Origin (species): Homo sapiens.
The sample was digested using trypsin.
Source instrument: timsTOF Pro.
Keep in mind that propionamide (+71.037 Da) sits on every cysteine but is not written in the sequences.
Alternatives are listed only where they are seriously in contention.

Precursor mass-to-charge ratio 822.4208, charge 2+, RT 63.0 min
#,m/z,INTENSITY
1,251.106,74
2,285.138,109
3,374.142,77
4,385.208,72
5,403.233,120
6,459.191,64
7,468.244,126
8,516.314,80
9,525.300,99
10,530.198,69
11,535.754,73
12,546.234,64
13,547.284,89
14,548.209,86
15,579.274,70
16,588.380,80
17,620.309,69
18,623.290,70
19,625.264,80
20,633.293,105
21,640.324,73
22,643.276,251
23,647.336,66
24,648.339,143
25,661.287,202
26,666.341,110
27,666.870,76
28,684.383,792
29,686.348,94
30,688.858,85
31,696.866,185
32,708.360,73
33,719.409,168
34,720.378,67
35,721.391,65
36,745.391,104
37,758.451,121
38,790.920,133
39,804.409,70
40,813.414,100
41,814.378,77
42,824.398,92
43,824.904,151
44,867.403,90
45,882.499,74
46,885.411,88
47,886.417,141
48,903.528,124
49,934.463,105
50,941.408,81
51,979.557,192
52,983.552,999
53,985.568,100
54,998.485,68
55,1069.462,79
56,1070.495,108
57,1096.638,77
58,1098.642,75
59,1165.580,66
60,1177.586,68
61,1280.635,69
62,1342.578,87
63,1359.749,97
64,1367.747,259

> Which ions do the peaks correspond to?
y9	983.552
y13^2	684.383
y13	1367.747
b6-H2O	643.276
b6	661.287
internal LPQE	468.244
y7	758.451
y4	403.233
a6	633.293
precursor-H2O^2	813.414
b5	548.209
y5	516.314
b3	374.142
y10	1096.638
internal PSSL	385.208
b5-H2O	530.198

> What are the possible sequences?
M(ox)EPSSLPQEIIANAK
Confidence: confident
Close rivals: n/a

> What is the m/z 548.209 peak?
m/z 548.209: b5, the first 5 residues (MEPSS), charge 1+.

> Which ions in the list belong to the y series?
y4, y5, y7, y9, y10 and y13.

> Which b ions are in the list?
b3, b5 and b6.

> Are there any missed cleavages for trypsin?
None were missed.